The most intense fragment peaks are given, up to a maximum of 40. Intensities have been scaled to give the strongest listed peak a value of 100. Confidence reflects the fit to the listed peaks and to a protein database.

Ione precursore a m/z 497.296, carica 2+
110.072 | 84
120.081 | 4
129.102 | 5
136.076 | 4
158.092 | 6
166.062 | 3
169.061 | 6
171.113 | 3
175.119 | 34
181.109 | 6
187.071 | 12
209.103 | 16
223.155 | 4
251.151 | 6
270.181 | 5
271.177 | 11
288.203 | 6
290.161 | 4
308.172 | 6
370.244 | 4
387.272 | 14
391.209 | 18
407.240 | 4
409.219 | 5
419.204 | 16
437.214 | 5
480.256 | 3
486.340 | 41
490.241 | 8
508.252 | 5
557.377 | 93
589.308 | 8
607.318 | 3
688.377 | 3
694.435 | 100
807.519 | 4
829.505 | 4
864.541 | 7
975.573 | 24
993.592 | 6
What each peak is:
y1 +R 175.119
y2 +I 288.203
y3 +V 387.272
y4 +V 486.340
y5 +A 557.377
y6 +H 694.435
y7 +L 807.519
y8 +G 864.541
b2 +EG 187.071
b4 +LH 437.214
b5 +A 508.252
b6 +V 607.318
y1-NH3 158.092
y2-NH3 271.177
y3-NH3 370.244
b2-H2O 169.061
b4-H2O 419.204
b5-H2O 490.241
b6-H2O 589.308
b7-H2O 688.377
a4 409.219
a5 480.256
internal GL 171.113
internal HA-CO 181.109
internal HA 209.103
internal LH-CO 223.155
internal LH 251.151
internal AVV 270.181
internal GLH 308.172
internal HAVV 407.240
imm. H 110.072
Leading candidate: EGLHAVVIR, probability 99%
PTMs: none
Theoretical neutral mass: 992.5767 Da
Explained intensity: 88%
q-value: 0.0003
Measured neutral mass: 992.577 Da
Order taken from the database: none

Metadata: Organisms in this study: Spodoptera frugiperda and Trichoplusia ni. The sample was digested using trypsin. Charge deconvolution was applied to those fragments whose charge was readable.